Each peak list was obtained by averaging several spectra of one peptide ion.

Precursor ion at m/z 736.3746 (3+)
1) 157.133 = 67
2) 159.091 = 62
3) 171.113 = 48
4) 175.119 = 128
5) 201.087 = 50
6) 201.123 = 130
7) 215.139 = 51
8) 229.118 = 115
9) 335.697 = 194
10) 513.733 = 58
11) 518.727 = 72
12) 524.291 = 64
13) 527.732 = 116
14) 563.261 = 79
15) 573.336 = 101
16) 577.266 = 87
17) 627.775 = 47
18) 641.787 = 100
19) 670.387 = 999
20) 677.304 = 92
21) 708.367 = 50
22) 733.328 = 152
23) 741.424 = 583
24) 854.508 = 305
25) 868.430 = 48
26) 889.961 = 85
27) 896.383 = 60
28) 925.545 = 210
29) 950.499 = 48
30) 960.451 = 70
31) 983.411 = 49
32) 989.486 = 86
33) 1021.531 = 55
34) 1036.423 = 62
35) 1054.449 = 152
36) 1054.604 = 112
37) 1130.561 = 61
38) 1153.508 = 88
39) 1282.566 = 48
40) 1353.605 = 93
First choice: GPLDH[+57.0215]DGFSAVEAIAPGVIER
ID confidence: tentative, 55%
Other possibilities: [+57.0215]-GPLDHDGFSAVEAIAPGVIER (speculative, 20%); GPLDHD[+57.0215]GFSAVEAIAPGVIER (speculative, 10%); GPLD[+57.0215]HDGFSAVEAIAPGVIER (speculative, 10%)
Too few site-determining ions to place the modification firmly.
Protein match: ATP synthase subunit alpha (atpA, P0ABB0)
Location: 119-139
Peak assignments for the first candidate:
mz,ion
171.11,AV internal
175.12,y1
201.09,EA internal
201.12,LD-CO internal
229.12,LD internal
335.70,y6++
518.73,b10-H2O++
527.73,b10++
573.34,y5
577.27,b5
641.79,b12++
670.39,y6
677.30,b13++
741.42,y7
854.51,y8
896.38,b8
925.55,y9
983.41,b9
1054.45,b10
1282.57,b12
1353.61,b13

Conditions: The origin of the sample is Escherichia coli. Fragmentation was carried out by HCD.